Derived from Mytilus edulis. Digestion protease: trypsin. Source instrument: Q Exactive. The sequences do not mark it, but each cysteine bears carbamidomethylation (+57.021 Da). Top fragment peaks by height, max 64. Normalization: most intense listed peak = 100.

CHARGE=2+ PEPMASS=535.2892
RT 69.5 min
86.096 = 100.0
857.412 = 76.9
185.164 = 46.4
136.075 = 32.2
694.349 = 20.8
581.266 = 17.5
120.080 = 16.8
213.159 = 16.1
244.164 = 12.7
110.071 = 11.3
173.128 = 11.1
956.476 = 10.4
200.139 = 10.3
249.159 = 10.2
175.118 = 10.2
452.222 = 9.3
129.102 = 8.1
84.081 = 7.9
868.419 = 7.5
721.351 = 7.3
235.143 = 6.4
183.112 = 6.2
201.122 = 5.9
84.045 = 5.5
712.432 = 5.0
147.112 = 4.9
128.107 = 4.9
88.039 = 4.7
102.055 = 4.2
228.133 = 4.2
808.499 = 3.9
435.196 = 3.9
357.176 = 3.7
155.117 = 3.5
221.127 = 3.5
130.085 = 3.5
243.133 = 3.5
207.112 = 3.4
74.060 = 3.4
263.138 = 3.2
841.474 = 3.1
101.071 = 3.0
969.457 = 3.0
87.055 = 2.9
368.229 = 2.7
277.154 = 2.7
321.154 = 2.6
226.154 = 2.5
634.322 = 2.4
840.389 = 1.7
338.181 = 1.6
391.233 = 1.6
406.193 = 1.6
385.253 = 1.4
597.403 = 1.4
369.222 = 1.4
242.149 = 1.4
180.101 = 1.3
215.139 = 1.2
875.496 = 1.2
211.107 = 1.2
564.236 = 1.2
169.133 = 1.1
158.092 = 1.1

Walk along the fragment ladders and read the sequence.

A precursor at m/z 535.2892 with charge 2+ means a neutral mass of 1068.564 Da.

y series from the C-terminal end, starting value H2O + H+ (19.018):
y1 175.118: +156.100 = R
y2 338.181: +163.063 = Y
y3 452.222: +114.041 = N
y4 581.266: +129.044 = E
y5 694.349: +113.083 = L/I
y6 857.412: +163.063 = Y
y7 956.476: +99.064 = V
From the last y ion to the whole peptide (MH+): 113.10 = L/I

The matching sequence is IVYLENYR, which has a calculated mass of 1068.560 Da. The steps do not tell L from I, so the letters chosen there are not shown by the ladders.

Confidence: 99%
Peak labels: {"84.045": "Imm-E-18", "86.096": "Imm-L/I", "87.055": "Imm-N", "102.055": "Imm-E", "136.075": "Imm-Y", "158.092": "y1-17", "175.118": "y1", "185.164": "a2", "213.159": "b2", "215.139": "LE-28 internal", "235.143": "VY-28 internal", "243.133": "LE internal", "249.159": "YL-28 internal", "263.138": "VY internal", "277.154": "YL internal", "321.154": "y2-17", "338.181": "y2", "357.176": "LEN internal", "406.193": "YLE internal", "435.196": "y3-17", "452.222": "y3", "564.236": "y4-17", "581.266": "y4", "694.349": "y5", "840.389": "y6-17", "857.412": "y6", "956.476": "y7"}